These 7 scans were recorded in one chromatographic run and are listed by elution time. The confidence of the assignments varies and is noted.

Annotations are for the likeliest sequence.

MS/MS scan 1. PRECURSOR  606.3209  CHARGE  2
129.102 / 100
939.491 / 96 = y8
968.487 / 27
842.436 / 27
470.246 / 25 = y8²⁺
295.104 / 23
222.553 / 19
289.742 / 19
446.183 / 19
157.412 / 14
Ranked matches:
  KSGKPPLQNNE | low, 40%
  something unlisted | low, 60%
Observed mass: 1210.627 Da

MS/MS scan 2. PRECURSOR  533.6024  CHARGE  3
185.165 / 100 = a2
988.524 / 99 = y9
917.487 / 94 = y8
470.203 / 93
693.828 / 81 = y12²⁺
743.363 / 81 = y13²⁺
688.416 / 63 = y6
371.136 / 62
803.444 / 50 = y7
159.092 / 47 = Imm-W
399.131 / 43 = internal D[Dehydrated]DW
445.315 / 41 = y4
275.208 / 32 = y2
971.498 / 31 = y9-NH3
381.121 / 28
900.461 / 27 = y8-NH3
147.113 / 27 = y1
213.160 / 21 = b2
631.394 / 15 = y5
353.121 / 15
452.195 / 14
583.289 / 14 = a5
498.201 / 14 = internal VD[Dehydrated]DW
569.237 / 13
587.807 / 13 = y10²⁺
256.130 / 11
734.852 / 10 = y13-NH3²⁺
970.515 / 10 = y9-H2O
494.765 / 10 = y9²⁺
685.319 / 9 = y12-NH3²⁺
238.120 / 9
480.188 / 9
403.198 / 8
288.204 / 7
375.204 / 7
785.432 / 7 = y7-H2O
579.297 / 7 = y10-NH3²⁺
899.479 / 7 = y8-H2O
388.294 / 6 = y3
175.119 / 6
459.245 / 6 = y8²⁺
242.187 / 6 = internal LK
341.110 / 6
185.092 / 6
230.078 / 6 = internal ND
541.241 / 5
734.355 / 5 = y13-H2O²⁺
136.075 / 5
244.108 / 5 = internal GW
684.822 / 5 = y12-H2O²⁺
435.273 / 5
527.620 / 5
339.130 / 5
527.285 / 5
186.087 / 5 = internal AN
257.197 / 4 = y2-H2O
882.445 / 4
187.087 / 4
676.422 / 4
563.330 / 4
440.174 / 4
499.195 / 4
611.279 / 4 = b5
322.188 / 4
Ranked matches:
  IVD[Dehydrated]DWANDGWGLKK | low, 45%
  IVDD[Dehydrated]WANDGWGLKK | low, 45%
Observed mass: 1597.785 Da

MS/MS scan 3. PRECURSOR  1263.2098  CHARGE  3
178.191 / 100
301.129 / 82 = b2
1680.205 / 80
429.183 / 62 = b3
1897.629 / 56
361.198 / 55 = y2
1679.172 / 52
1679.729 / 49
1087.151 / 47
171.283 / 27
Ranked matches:
  YHQPGHEAVTSAVDQLQQEFHC[Carbamidomethyl]C[Carbamidomethyl]GSNNSQDWR isolated at M+2 | low, 55%
  something unlisted | low, 45%
Observed mass: 3786.608 Da (M+2 peak)

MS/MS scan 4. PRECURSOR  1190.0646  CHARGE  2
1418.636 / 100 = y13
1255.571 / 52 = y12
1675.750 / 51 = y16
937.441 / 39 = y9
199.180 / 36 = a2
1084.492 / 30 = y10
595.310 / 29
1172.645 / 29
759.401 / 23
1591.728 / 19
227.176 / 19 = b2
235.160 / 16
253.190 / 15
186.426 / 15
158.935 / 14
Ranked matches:
  IIMTSSASGIYGNFGQANYS[Formyl]AAK | very low, 35%
  something unlisted | medium, 65%
Observed mass: 2378.115 Da

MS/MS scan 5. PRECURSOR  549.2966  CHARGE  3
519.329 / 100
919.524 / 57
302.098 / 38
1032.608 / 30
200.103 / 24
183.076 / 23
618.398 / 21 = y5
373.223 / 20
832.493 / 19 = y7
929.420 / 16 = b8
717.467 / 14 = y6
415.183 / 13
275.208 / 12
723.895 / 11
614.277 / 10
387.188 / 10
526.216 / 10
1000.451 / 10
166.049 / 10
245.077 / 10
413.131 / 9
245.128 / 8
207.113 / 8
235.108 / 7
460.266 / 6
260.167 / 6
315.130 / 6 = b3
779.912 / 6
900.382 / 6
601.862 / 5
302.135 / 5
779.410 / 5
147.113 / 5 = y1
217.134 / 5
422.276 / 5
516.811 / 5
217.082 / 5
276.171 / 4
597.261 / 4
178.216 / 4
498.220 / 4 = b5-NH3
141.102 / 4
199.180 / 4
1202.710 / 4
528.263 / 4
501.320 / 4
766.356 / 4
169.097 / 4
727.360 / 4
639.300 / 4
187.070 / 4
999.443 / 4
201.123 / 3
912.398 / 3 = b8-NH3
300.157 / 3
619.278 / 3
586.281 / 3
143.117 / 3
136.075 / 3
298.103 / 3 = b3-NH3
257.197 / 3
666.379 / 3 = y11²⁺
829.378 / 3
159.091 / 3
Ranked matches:
  ENALSE[Carbamidomethyl]LDVPFKVK | very low, 25%
  ENALE[Carbamidomethyl]SLDVPFKVK | very low, 10%
  something unlisted | medium, 65%
Observed mass: 1644.868 Da

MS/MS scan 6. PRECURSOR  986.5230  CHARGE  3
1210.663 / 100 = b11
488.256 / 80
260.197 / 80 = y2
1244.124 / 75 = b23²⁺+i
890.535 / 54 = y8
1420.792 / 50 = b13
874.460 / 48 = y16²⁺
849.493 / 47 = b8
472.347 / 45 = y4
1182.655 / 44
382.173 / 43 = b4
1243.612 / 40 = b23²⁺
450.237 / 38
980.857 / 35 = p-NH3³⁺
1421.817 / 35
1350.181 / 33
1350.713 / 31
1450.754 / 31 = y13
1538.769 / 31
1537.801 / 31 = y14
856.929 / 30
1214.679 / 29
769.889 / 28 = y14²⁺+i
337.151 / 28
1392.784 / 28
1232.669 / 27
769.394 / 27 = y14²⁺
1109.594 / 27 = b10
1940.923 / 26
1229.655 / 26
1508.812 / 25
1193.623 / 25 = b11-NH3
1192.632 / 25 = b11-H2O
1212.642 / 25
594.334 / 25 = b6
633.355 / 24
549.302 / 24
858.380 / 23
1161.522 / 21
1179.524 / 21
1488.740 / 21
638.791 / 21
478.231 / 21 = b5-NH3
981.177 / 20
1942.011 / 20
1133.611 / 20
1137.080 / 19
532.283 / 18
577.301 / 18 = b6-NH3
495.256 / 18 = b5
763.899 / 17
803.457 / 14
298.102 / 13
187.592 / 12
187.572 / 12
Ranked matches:
  ID[Dehydrated]GNLVVRPYTPISSDDDKGFVDLVIK | very low, 35%
  something unlisted | medium, 65%
Observed mass: 2956.547 Da

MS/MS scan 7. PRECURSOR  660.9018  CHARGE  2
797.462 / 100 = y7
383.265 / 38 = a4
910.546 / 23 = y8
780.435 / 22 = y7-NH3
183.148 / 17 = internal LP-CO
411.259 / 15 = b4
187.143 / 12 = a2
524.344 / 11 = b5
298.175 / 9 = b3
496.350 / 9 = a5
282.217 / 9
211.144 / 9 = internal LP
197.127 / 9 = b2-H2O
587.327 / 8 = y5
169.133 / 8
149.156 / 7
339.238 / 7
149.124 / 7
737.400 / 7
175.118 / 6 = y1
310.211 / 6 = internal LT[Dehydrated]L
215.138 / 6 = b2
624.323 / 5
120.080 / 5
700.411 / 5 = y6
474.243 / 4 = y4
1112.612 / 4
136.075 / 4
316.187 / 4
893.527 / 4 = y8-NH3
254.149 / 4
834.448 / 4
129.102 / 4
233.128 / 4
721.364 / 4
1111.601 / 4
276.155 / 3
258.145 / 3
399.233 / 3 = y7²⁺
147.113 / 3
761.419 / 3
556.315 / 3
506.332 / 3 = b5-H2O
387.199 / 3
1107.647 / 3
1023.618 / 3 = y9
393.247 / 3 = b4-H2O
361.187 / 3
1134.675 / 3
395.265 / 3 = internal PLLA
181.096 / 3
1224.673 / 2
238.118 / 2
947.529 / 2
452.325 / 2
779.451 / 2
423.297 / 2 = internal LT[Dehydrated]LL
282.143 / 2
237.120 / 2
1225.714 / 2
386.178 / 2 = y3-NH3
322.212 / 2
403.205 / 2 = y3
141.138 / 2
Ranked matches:
  TLT[Dehydrated]LLPLLANNR | low, 50%
  T[Dehydrated]LTLLPLLANNR | very low, 25%
  something unlisted | very low, 25%
Observed mass: 1319.789 Da

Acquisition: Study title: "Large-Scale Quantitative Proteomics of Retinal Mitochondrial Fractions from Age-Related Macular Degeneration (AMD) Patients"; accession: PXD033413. Organism of origin: Homo sapiens. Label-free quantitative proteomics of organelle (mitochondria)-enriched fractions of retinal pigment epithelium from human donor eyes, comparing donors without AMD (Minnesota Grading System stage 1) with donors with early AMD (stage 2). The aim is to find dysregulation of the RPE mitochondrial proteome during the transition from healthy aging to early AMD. Conditions of this sample: material: retinal pigment epithelium, organelle-enriched fraction; clinical group: early AMD (Minnesota Grading System stage 2). Digested with trypsin. The mass spectrometer used for acquisition was Orbitrap Fusion Lumos.